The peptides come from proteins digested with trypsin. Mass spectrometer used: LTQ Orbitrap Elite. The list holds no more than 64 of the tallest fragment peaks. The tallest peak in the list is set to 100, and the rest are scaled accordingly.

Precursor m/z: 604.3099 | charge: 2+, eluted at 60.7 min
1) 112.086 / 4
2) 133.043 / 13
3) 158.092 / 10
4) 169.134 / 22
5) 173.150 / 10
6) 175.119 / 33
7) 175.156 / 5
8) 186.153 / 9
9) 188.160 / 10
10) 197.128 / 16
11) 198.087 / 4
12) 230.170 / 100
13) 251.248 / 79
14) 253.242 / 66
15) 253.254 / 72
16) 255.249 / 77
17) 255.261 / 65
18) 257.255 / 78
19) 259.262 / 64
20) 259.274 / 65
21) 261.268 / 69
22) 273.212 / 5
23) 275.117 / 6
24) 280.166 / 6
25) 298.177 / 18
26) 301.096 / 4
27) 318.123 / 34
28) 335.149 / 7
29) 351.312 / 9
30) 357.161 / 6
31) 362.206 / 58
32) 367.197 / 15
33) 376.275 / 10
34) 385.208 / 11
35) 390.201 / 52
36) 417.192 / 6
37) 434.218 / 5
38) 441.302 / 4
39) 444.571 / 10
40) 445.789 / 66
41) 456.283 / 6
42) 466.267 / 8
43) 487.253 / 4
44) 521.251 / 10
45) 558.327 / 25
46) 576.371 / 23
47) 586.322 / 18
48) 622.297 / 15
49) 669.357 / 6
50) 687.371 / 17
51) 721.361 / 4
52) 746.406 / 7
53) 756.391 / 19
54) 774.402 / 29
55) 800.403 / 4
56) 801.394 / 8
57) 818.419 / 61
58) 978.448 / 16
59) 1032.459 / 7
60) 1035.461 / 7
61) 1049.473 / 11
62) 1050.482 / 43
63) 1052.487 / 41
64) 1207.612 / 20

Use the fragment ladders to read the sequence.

Since the precursor at m/z 604.3099 has charge 2+, its neutral mass is 1206.605 Da.

y ions in order from the C-terminus, measured from water plus a proton (19.018):
y1 175.119: +156.101 = R
y2 335.149: +160.030 = C(+57.02)
y3 434.218: +99.069 = V
y4 521.251: +87.033 = S
y5 622.297: +101.046 = T
y6 721.361: +99.064 = V
y7 818.419: +97.058 = P
What is left from the last y ion to MH+: 389.19 = C(+57.02) with the terminal +229.16

For the b series, read from the N-terminus and start from a proton (1.007):
b1 390.201: +389.194 = C(+57.02) with the terminal +229.16
b2 487.253: +97.052 = P
b3 586.322: +99.069 = V
b4 687.371: +101.049 = T
b5 774.402: +87.031 = S
Taking water and the last b ion from MH+ leaves 415.20 = an unresolved gap

Match = [TMT6plex]-C[Carbamidomethyl]PVTSVC[Carbamidomethyl]R, mass (calc.) = 1206.605 Da.

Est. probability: 99%
Peaks accounted for: whole tag 230.170; y7+ 818.419; a1+ 362.206; b1+ 390.201; y2-NH3+ 318.123; y1+ 175.119; b5+ 774.402; a3+ 558.327; p+ 1207.612; b5-H2O+ 756.391; int PVT 298.177; b3+ 586.322; b4+ 687.371; y5+ 622.297; immonium C(cam) 133.043; int PVTS 385.208; y4+ 521.251; y1-NH3+ 158.092; y7-NH3+ 801.394; y2+ 335.149; a5+ 746.406; int PVT-H2O 280.166; b4-H2O+ 669.357; y3-NH3+ 417.192; y3+ 434.218; immonium R-NH3 112.086; y6+ 721.361; b2+ 487.253; y7-H2O+ 800.403